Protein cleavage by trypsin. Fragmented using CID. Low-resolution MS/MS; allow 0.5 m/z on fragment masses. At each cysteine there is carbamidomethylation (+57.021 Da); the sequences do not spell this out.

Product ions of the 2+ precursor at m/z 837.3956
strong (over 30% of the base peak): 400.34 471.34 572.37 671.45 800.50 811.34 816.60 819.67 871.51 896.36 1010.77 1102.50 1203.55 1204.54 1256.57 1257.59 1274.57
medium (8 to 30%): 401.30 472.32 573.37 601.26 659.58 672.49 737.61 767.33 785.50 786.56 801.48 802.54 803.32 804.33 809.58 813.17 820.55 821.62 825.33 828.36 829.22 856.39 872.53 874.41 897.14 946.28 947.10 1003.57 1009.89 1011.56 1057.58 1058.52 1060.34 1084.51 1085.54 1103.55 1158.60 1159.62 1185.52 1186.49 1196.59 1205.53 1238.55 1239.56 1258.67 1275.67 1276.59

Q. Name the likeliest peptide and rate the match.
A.
1) EAWETWAEVTAPQR - 0.99

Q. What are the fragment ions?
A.
y3 400.34
y3 M+1 401.30
y4 471.34
y4 M+1 472.32
y5 572.37
y5 M+1 573.37
y6 671.45
y6 M+1 672.49
y12^2 737.61
y7 800.50
y7 M+1 801.48
b6 803.32
b6 M+1 804.33
precursor-H2O^2 828.36
b7-H2O 856.39
y8 871.51
y8 M+1 872.53
b7 874.41
b8 1003.57
y9 1057.58
y9 M+1 1058.52
b9-H2O 1084.51
b9-H2O M+1 1085.54
b9 1102.50
b9 M+1 1103.55
y10 1158.60
y10 M+1 1159.62
b10-H2O 1185.52
b10-H2O M+1 1186.49
b10 1203.55
b10 M+1 1204.54
b11-H2O 1256.57
b11-H2O M+1 1257.59
b11 1274.57
b11 M+1 1275.67